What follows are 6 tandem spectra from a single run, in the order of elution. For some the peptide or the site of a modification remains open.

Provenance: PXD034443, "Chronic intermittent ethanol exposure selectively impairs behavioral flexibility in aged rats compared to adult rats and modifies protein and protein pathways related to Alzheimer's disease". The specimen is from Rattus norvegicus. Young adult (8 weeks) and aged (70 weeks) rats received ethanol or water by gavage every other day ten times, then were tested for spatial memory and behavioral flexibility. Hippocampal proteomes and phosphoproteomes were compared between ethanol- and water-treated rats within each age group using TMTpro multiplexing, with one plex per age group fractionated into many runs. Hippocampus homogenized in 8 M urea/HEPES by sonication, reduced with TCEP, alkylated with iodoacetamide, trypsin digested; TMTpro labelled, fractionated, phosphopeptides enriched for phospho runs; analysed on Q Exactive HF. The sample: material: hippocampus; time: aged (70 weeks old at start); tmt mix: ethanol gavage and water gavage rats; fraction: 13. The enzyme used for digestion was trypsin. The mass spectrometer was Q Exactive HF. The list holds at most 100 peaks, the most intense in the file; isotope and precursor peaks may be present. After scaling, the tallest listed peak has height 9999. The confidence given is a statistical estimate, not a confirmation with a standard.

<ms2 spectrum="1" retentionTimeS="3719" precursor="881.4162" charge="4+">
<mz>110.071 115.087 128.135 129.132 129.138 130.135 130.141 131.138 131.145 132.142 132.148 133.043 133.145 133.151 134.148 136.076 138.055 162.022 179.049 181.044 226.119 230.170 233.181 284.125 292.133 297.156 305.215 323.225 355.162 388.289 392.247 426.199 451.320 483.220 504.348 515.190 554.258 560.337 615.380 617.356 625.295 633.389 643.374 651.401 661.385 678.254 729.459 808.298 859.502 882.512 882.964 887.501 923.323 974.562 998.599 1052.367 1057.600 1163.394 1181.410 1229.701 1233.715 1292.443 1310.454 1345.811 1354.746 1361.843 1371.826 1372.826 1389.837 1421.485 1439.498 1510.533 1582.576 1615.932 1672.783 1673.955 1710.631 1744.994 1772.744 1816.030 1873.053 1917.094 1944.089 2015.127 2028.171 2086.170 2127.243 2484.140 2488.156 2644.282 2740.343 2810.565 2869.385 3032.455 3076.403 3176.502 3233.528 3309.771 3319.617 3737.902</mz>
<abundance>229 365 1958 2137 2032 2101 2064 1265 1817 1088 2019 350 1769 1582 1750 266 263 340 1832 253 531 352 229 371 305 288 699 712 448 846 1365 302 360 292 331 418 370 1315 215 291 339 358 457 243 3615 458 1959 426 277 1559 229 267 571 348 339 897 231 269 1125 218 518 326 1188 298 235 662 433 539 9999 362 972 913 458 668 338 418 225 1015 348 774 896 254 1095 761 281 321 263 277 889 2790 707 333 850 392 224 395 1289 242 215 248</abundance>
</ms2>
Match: no confident match
Precursor neutral mass: 3521.636 Da

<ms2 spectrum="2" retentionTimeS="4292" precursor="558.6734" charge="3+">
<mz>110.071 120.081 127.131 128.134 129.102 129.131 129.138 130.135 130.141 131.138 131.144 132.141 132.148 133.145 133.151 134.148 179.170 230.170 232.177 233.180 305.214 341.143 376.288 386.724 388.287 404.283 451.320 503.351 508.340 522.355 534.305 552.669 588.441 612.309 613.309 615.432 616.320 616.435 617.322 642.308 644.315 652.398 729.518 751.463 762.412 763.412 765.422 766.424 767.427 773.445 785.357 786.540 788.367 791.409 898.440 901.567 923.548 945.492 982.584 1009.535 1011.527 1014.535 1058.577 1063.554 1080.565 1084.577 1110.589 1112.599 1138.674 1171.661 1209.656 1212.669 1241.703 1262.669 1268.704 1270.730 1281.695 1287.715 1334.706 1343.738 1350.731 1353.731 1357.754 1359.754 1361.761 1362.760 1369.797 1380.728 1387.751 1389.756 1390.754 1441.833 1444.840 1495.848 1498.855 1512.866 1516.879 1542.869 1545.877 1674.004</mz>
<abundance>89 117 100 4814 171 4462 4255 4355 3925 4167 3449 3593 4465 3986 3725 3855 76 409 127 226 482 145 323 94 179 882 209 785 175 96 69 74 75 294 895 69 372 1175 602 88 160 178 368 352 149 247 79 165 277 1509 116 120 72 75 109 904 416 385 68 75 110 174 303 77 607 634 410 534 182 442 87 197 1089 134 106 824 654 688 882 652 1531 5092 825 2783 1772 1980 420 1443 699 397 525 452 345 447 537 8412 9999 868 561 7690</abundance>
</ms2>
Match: [+304.2071]-VVLIGDSGVGK[+304.2071] + a sodium ion in place of a proton (+21.982 Da) (site open)
Match probability: 0.40
Not ruled out: other [0.60]
Precursor neutral mass: 1672.998 Da
Peak assignments: 1674.004 is precursor; 128.134 is tag reporter; 132.148 is tag reporter; 129.131 is tag reporter; 130.135 is tag reporter; 129.138 is tag reporter; 131.138 is tag reporter; 133.145 is tag reporter; 130.141 is tag reporter; 134.148 is tag reporter; 133.151 is tag reporter; 132.141 is tag reporter; 131.144 is tag reporter; 616.435 is b3; 404.283 is b1; 1270.730 is y10; 503.351 is b2; 305.214 is tag ion; 1171.661 is y9; 923.548 is b6; 945.492 is y7; 729.518 is b4; 751.463 is y5; 376.288 is a1; 1058.577 is y8; 451.320 is y1; 508.340 is y2; 786.540 is b5; 127.131 is tag reporter; 588.441 is a3; 552.669 is precursor-H2O+++

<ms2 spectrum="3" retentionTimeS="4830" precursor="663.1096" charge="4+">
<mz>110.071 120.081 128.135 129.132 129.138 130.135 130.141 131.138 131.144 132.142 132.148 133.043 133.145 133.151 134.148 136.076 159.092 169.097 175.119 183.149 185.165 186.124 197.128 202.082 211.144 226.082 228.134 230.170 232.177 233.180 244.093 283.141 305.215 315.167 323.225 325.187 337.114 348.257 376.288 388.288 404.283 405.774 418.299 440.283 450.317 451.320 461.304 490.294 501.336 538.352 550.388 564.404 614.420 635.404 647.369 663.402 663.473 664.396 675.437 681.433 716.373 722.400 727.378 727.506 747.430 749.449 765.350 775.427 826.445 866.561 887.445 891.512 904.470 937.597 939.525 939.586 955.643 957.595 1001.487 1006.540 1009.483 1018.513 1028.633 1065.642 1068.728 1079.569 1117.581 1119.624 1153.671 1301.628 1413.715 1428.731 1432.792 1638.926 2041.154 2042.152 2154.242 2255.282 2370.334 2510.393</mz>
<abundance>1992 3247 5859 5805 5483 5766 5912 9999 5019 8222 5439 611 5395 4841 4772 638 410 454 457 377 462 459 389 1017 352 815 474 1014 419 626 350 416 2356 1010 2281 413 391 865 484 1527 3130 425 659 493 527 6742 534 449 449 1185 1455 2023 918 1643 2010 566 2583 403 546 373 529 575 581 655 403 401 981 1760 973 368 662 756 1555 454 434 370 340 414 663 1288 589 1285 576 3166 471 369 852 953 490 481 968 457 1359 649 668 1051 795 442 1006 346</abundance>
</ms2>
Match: [+304.2071]-VENQENVSNLVIDDTE[-18.0106]LK[+304.2071]
Match probability: 0.30
Not ruled out: [+304.2071]-VENQENVSNLVIDDT[-18.0106]ELK[+304.2071] [0.30]; [+304.2071]-VENQENVSNLVIDD[-18.0106]TELK[+304.2071] [0.20]; [+304.2071]-VENQENVSNLVID[-18.0106]DTELK[+304.2071] [0.05]
Organism: Rattus norvegicus; Precursor neutral mass: 2648.409 Da
Peak assignments under the best match: 131.138 is tag reporter; 132.142 is tag reporter; 451.320 is y1; 130.141 is tag reporter; 128.135 is tag reporter; 129.132 is tag reporter; 130.135 is tag reporter; 129.138 is tag reporter; 132.148 is tag reporter; 133.145 is tag reporter; 131.144 is tag reporter; 133.151 is tag reporter; 134.148 is tag reporter; 404.283 is b1; 305.215 is tag ion; 564.404 is y2; 647.369 is b3; 775.427 is b4; 904.470 is b5; 1006.540 is y6; 1018.513 is b6; 315.167 is internal SNL; 1119.624 is y7; 1117.581 is b7; 891.512 is y5; 1001.487 is b6-NH3; 887.445 is b5-NH3; 675.437 is y3; 440.283 is internal NLVI; 376.288 is a1; 1301.628 is b9-NH3; 747.430 is a4

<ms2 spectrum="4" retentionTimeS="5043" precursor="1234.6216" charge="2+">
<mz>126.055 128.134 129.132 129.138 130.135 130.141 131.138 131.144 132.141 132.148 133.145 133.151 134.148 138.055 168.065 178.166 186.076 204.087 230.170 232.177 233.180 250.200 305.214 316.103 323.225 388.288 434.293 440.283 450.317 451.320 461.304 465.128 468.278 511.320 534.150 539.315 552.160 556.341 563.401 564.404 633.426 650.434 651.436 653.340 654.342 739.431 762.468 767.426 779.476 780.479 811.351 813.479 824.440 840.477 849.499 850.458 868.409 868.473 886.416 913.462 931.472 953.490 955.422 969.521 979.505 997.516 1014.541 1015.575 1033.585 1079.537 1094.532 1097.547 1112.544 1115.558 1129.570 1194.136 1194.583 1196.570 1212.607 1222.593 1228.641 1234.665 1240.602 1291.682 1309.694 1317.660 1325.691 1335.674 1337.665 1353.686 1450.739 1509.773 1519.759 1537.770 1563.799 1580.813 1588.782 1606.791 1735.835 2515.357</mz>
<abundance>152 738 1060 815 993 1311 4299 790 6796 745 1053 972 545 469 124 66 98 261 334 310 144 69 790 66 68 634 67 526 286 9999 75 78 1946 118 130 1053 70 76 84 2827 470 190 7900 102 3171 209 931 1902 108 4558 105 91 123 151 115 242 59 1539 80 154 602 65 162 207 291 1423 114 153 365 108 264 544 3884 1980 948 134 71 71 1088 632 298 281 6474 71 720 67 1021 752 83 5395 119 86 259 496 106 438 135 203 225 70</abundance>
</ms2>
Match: [+304.2071]-YADLTEDQLPSC[+47.9847]ESLK[+304.2071]
Match probability: 0.90
Not ruled out: n/a
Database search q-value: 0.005; Organism: Rattus norvegicus; Precursor neutral mass: 2467.229 Da
Peak assignments: 451.320 is y1; 651.436 is y3; 132.141 is tag reporter; 1240.602 is b8; 1353.686 is b9; 780.479 is y4; 131.138 is tag reporter; 1112.544 is b7; 654.342 is b3; 564.404 is y2; 1115.558 is y7; 468.278 is b1; 767.426 is b4; 868.473 is b5; 997.516 is b6; 130.141 is tag reporter; 1212.607 is a8; 129.132 is tag reporter; 133.145 is tag reporter; 539.315 is b2; 1325.691 is a9; 130.135 is tag reporter; 133.151 is tag reporter; 762.468 is y4-H2O; 129.138 is tag reporter; 305.214 is tag ion; 131.144 is tag reporter; 1335.674 is b9-H2O; 132.148 is tag reporter; 128.134 is tag reporter; 1222.593 is b8-H2O; 931.472 is y5; 134.148 is tag reporter; 1097.547 is y7-H2O; 440.283 is a1; 1537.770 is b11; 633.426 is y3-H2O; 1228.641 is y8; 979.505 is b6-H2O; 1094.532 is b7-H2O; 1519.759 is b11-H2O; 850.458 is b5-H2O; 739.431 is a4; 969.521 is a6; 913.462 is y5-H2O; 840.477 is a5; 1450.739 is b10; 511.320 is a2; 1509.773 is a11; 465.128 is internal PSC[+47.9847]E; 552.160 is internal PSC[+47.9847]ES; 434.293 is y1-NH3

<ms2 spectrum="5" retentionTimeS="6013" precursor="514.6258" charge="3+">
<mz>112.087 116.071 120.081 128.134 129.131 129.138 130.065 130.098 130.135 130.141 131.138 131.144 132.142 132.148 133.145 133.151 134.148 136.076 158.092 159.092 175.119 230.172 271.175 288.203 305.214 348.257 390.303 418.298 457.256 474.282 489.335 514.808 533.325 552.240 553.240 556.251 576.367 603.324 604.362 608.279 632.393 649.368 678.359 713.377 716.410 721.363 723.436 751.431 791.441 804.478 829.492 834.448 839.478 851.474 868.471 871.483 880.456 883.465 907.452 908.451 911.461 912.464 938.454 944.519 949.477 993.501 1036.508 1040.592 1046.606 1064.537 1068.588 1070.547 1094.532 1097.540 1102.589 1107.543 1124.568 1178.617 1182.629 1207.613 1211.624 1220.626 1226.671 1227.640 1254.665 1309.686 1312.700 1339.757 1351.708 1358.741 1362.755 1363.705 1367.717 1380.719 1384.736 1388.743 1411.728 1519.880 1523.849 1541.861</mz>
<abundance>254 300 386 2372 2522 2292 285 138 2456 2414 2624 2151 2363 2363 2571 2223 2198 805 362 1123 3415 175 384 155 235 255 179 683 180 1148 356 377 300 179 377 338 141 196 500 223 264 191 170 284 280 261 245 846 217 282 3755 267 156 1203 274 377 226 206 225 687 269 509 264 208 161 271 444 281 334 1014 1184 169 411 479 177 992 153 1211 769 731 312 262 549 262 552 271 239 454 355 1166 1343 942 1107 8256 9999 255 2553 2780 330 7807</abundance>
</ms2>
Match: [+304.2071]-LASDLLEWIR, carrying a sodium ion in place of a proton (+21.982 Da) at an undetermined site
Match probability: 0.90
Not ruled out: n/a
Precursor neutral mass: 1540.856 Da
Peak assignments: 1541.861 is precursor; 829.492 is y6; 175.119 is y1; 131.138 is tag reporter; 133.145 is tag reporter; 129.131 is tag reporter; 130.135 is tag reporter; 130.141 is tag reporter; 128.134 is tag reporter; 132.142 is tag reporter; 132.148 is tag reporter; 129.138 is tag reporter; 133.151 is tag reporter; 134.148 is tag reporter; 131.144 is tag reporter; 1068.588 is b7; 474.282 is y3; 159.092 is W immonium; 1107.543 is y9-NH3; 418.298 is b1; 1254.665 is b8; 1226.671 is a8; 1036.508 is y8-NH3; 271.175 is y2-NH3; 158.092 is y1-NH3; 489.335 is b2; 713.377 is b4; 1040.592 is a7; 716.410 is y5; 112.087 is R-NH3 immonium; 305.214 is tag ion; 603.324 is y4; 457.256 is y3-NH3; 390.303 is a1; 949.477 is y7-NH3; 288.203 is y2; 1124.568 is y9; 576.367 is b3

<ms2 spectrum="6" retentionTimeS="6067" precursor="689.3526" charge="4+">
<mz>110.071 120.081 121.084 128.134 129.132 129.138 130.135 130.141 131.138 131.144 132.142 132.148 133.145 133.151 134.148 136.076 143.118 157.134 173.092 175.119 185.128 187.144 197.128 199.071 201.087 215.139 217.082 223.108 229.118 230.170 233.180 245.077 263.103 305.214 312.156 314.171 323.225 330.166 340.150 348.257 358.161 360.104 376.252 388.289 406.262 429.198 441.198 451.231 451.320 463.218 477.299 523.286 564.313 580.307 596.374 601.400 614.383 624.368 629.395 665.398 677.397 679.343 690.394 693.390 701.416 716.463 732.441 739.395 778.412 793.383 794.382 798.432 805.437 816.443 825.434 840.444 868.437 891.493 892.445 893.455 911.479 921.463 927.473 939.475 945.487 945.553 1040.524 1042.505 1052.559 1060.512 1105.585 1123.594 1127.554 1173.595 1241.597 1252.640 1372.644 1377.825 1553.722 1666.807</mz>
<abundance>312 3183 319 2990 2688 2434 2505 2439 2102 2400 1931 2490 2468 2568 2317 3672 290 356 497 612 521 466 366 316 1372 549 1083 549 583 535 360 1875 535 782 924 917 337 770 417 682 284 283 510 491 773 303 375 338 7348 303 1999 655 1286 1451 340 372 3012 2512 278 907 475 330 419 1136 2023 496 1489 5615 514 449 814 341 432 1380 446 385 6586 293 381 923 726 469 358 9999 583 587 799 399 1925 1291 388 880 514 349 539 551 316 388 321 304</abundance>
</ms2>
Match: [+304.2071]-TAFDEAIAELDTLN[+0.9840]EDSYK[+304.2071]
Match probability: 0.99
Not ruled out: n/a
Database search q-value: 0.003; Organism: Rattus norvegicus; Precursor neutral mass: 2753.381 Da
Peak assignments: 939.475 is b6; 451.320 is y1; 868.437 is b5; 739.395 is b4; 136.076 is Y immonium; 120.081 is F immonium; 614.383 is y2; 128.134 is tag reporter; 129.132 is tag reporter; 133.151 is tag reporter; 624.368 is b3; 130.135 is tag reporter; 132.148 is tag reporter; 133.145 is tag reporter; 130.141 is tag reporter; 129.138 is tag reporter; 131.144 is tag reporter; 134.148 is tag reporter; 131.138 is tag reporter; 701.416 is y3; 477.299 is b2; 132.142 is tag reporter; 1052.559 is b7; 245.077 is internal DE; 816.443 is y4; 201.087 is internal EA; 1060.512 is y6; 217.082 is internal DT; 312.156 is internal LDT-H2O; 314.171 is internal EAI; 1123.594 is b8; 305.214 is tag ion; 406.262 is b1; 330.166 is internal LDT; 911.479 is a6; 229.118 is internal LD; 945.487 is y5; 1252.640 is b9; 215.139 is internal TL; 263.103 is internal FD; 185.128 is internal AI; 173.092 is internal EA-CO; 921.463 is b6-H2O; 187.144 is internal TL-CO; 340.150 is internal ELD-H2O; 1042.505 is y6-H2O; 1105.585 is b8-H2O; 840.444 is a5; 197.128 is internal TL-H2O; 927.473 is y5-H2O; 157.134 is internal AI-CO; 1173.595 is y7; 798.432 is y4-H2O; 596.374 is a3; 121.084 is F immonium 13C; 199.071 is internal DT-H2O; 1372.644 is y9-NH3; 429.198 is internal DEAI; 358.161 is internal ELD; 360.104 is internal N[+0.9840]ED